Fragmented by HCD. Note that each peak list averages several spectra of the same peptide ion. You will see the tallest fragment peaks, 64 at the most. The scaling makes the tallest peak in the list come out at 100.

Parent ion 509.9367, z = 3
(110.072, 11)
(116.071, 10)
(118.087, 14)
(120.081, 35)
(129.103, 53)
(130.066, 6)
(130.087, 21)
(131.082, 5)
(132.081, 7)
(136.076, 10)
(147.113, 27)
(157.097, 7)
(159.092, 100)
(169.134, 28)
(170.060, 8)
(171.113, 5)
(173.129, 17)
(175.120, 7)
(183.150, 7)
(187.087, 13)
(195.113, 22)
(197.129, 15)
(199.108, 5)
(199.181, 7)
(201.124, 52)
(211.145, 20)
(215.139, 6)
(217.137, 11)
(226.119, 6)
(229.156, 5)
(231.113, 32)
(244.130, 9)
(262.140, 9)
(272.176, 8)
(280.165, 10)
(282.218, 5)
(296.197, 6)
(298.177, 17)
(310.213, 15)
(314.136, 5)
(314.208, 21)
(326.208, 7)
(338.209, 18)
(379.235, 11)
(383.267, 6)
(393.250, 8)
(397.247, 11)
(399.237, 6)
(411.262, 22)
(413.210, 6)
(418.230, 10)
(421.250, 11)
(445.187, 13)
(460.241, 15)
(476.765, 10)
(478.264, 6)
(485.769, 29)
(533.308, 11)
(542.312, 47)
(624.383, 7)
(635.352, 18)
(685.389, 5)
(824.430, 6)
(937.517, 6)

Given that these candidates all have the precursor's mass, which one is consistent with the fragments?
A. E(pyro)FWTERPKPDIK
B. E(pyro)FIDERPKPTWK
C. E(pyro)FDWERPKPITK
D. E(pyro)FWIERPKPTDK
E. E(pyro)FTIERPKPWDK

E(pyro)FWIERPKPTDK (D). Matching the b and y ions to the spectrum gives 4 for A, 2 for B, 2 for C, 9 for D and 3 for E.

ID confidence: 99%
Matched peaks:
120.08 → immonium F
129.10 → y(1)-18
130.09 → y(1)-17
147.11 → y(1)
159.09 → immonium W
171.11 → internal-PT-28
199.11 → internal-PT
231.11 → a(2)
244.13 → y(2)-18
262.14 → y(2)
314.14 → internal-PTD
399.24 → internal-IER
413.21 → b(6)-18^2+
421.25 → y(7)^2+
445.19 → b(3)
460.24 → y(4)
476.77 → y(8)-18^2+
485.77 → y(8)^2+
533.31 → y(9)-18^2+
542.31 → y(9)^2+
635.35 → y(10)^2+
685.39 → y(6)